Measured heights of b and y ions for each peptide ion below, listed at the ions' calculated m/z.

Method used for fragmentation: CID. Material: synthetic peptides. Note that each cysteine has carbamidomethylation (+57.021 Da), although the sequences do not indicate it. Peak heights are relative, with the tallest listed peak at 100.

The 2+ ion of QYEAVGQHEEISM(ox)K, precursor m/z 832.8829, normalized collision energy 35
294.148[3%] (y2)
381.180[26%] (y3)
421.172[9%] (b3)
457.212[3%] (b8^2)
492.209[6%] (b4)
494.264[15%] (y4)
509.237[3%] (y8^2)
537.748[6%] (y9^2)
587.282[12%] (y10^2)
591.277[9%] (b5)
623.307[38%] (y5)
686.312[12%] (b12^2)
687.322[29%] (y12^2)
752.349[18%] (y6)
759.830[12%] (b13^2)
768.854[18%] (y13^2)
776.357[9%] (b7)
889.408[35%] (y7)
913.416[6%] (b8)
1017.467[6%] (y8)
1042.459[9%] (b9)
1074.488[100%] (y9)
1171.501[9%] (b10)
1173.557[21%] (y10)
1244.594[21%] (y11)
1284.585[24%] (b11)
1371.618[3%] (b12)
1373.637[9%] (y12)

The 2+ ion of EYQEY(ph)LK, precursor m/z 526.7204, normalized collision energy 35
260.197[20%] (y2)
293.113[4%] (b2)
380.667[47%] (y5^2)
421.172[2%] (b3)
462.199[6%] (y6^2)
503.227[37%] (y3)
550.214[1%] (b4)
632.269[100%] (y4)
760.328[7%] (y5)
906.328[3%] (b6)

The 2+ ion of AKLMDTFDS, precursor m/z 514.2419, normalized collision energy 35
200.139[13%] (b2)
221.077[24%] (y2)
280.149[4%] (b5^2)
313.223[3%] (b3)
330.673[1%] (b6^2)
368.145[10%] (y3)
404.207[10%] (b7^2)
444.264[100%] (b4)
461.721[59%] (b8^2)
469.193[24%] (y4)
478.723[17%] (y8^2)
559.291[24%] (b5)
584.220[74%] (y5)
660.339[23%] (b6)
715.260[4%] (y6)
807.407[29%] (b7)
828.344[39%] (y7)
922.434[48%] (b8)
956.439[2%] (y8)

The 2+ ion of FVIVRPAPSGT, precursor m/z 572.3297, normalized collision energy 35
247.144[39%] (b2)
343.185[7%] (y7^2)
356.729[1%] (b6^2)
360.228[21%] (b3)
361.172[38%] (y4)
392.247[4%] (b7^2)
392.719[1%] (y8^2)
432.209[3%] (y5)
440.774[22%] (b8^2)
449.261[20%] (y9^2)
459.297[12%] (b4)
484.290[11%] (b9^2)
498.795[9%] (y10^2)
512.801[26%] (b10^2)
529.262[55%] (y6)
615.398[67%] (b5)
685.363[39%] (y7)
712.450[2%] (b6)
783.488[52%] (b7)
784.431[73%] (y8)
880.540[4%] (b8)
897.515[100%] (y9)
967.572[5%] (b9)
996.584[2%] (y10)
1024.594[4%] (b10)

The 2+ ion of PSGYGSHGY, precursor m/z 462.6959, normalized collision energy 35
182.081[9%] (y1)
185.092[27%] (b2)
239.103[17%] (y2)
242.114[6%] (b3)
342.143[3%] (y6^2)
343.648[36%] (b7^2)
370.654[2%] (y7^2)
372.159[56%] (b8^2)
376.162[16%] (y3)
405.177[19%] (b4)
414.170[2%] (y8^2)
520.215[42%] (y5)
549.230[4%] (b6)
683.278[15%] (y6)
686.289[26%] (b7)
740.300[100%] (y7)
743.311[5%] (b8)
827.332[68%] (y8)

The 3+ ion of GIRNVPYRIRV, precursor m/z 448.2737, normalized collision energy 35
171.113[7%] (b2)
221.132[1%] (b4^2)
270.666[7%] (b5^2)
272.190[13%] (y4^2)
274.187[18%] (y2)
319.193[18%] (b6^2)
327.214[11%] (b3)
353.722[8%] (y5^2)
387.271[12%] (y3)
400.724[7%] (b7^2)
402.248[100%] (y6^2)
441.257[22%] (b4)
451.782[5%] (y7^2)
478.775[5%] (b8^2)
508.804[61%] (y8^2)
535.317[63%] (b9^2)
540.325[62%] (b5)
543.373[13%] (y4)
586.854[20%] (y9^2)
613.367[3%] (b10^2)
637.378[18%] (b6)
643.396[4%] (y10^2)
706.436[8%] (y5)
800.441[18%] (b7)
803.489[13%] (y6)

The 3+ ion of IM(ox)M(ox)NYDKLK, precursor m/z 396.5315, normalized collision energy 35
130.602[4%] (y2^2)
147.113[7%] (y1)
194.650[6%] (y3^2)
252.163[4%] (y4^2)
260.197[9%] (y2)
261.127[11%] (b2)
333.695[9%] (y5^2)
388.292[20%] (y3)
390.716[6%] (y6^2)
408.162[2%] (b3)
464.234[43%] (y7^2)
464.699[29%] (b7^2)
503.319[33%] (y4)
521.241[8%] (b8^2)
522.205[30%] (b4)
537.752[100%] (y8^2)
666.382[3%] (y5)
685.268[2%] (b5)
780.425[2%] (y6)
800.295[6%] (b6)
928.390[3%] (b7)

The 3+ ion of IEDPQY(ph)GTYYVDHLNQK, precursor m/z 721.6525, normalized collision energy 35
243.134[4%] (b2)
320.182[1%] (y5^2)
358.161[8%] (b3)
389.214[2%] (y3)
455.214[2%] (b4)
502.298[3%] (y4)
508.762[1%] (y8^2)
583.272[2%] (b5)
590.293[4%] (y9^2)
639.357[5%] (y5)
640.817[27%] (y10^2)
669.328[7%] (y11^2)
754.384[3%] (y6)
790.843[4%] (y12^2)
826.302[2%] (b6)
831.330[1%] (b13^2)
853.453[11%] (y7)
854.872[8%] (y13^2)
883.323[2%] (b7)
887.872[2%] (b14^2)
903.398[85%] (y14^2)
944.893[1%] (b15^2)
960.912[100%] (y15^2)
984.371[2%] (b8)
1008.922[2%] (b16^2)
1016.516[11%] (y8)
1025.433[5%] (y16^2)
1147.434[1%] (b9)
1179.579[1%] (y9)